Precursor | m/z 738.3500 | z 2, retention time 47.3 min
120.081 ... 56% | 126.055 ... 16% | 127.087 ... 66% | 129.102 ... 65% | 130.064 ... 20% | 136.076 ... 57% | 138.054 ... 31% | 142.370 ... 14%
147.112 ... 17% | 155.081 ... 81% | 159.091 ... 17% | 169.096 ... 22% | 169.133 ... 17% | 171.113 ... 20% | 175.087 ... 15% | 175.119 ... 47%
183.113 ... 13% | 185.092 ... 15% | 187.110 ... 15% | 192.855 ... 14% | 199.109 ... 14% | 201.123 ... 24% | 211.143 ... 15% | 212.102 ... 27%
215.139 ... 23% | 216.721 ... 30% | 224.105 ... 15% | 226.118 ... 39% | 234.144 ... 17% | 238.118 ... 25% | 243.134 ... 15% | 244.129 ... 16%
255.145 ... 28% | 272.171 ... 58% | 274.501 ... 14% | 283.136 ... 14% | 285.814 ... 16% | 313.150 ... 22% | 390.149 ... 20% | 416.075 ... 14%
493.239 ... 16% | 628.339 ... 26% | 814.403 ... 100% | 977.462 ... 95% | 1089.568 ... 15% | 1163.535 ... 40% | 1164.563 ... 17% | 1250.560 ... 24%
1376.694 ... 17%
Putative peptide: GPASWYGEENLPR
Posterior probability: 99%
Theoretical neutral mass: 1474.6841 Da
Precursor mass error: +0.9 ppm
Share of listed intensity explained: 52%
Cleavages seen: 8 of 12
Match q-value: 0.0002
Observed mass: 1474.685 Da
Peptide ends: one end was not made by the enzyme
Fragment matches:
y_1 175.119
y_2 272.171
y_5 628.339
y_7 814.403
y_8 977.462
y_9 1163.535
y_10 1250.560
b_2 155.081
b_3 226.118
b_4 313.150
y_2-NH3 255.145
a_2 127.087
int PA 169.096
int LP 211.143
Imm-Y 136.076
Imm-W 159.091

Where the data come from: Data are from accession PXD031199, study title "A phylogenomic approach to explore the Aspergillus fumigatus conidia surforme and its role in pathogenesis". The sample: material: conidial surface peptides (trypsin shaving); medium: potato dextrose agar. Proteins were digested with trypsin. Note that the instrument was Q Exactive HF.